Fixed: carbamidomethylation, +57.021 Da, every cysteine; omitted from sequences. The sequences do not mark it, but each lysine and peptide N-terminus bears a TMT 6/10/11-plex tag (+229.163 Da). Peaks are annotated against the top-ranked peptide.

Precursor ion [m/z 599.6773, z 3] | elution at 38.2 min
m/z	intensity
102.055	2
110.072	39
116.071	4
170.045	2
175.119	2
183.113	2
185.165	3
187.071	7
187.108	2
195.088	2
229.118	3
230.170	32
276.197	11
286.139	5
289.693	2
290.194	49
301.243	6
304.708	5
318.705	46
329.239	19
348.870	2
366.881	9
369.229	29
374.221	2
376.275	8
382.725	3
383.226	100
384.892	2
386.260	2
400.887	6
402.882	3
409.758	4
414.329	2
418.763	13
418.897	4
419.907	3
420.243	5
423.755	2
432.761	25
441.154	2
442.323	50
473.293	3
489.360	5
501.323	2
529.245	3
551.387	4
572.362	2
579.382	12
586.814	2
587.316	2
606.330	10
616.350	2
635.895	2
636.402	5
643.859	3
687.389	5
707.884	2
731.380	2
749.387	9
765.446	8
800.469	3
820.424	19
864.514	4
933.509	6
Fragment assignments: {"y3": 606.330, "y4": 749.387, "y5": 820.424, "y6": 933.509, "b1": 329.239, "b2": 442.323, "b3": 579.382, "b3++": 290.194, "b4": 636.402, "b4++": 318.705, "b5": 765.446, "b5++": 383.226, "b6": 864.514, "b6++": 432.761, "y4-H2O": 731.380, "b5-H2O++": 374.221, "b6-H2O++": 423.755, "a1": 301.243, "a2": 414.329, "a3": 551.387, "int. GE": 187.071, "int. HG": 195.088, "int. EV": 229.118, "int. GEV": 286.139, "int. KD": 473.293, "int. E[+14.0157]K": 501.323, "int. AE[+14.0157]K": 572.362, "int. E[+14.0157]KD": 616.350, "int. AE[+14.0157]KD": 687.389, "immonium E": 102.055, "immonium H": 110.072, "tag ion": 230.170}
Proposed peptide: VLHGEVIAE[+14.0157]KDD (strong, 90%)
Modifications: methylation on E9 | Chemical formula: C74[13C]8H135N17[15N]2O25 | Calculated mass: 1796.0086 Da | Precursor mass error: +0.8 ppm | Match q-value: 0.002 | Protein: Very-long-chain (3R)-3-hydroxyacyl-CoA dehydratase 1 (Hacd1, Q9QY80) | Position in protein: 270-281 | Organism: Mus musculus | Residues the ladder does not order: K10-D12

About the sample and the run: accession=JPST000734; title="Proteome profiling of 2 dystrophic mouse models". Sample: Mus musculus. Conditions of this sample: strain: C57BL/6 background; material: tibialis anterior muscle; health: mixed: healthy and Duchenne muscular dystrophy models; multiplexed genotypes: wild type, mdx, mdx52 (3 mice each); fraction: IEF fraction 69. Enzyme: trypsin. Fragment spectra were generated by HCD and measured on Q Exactive.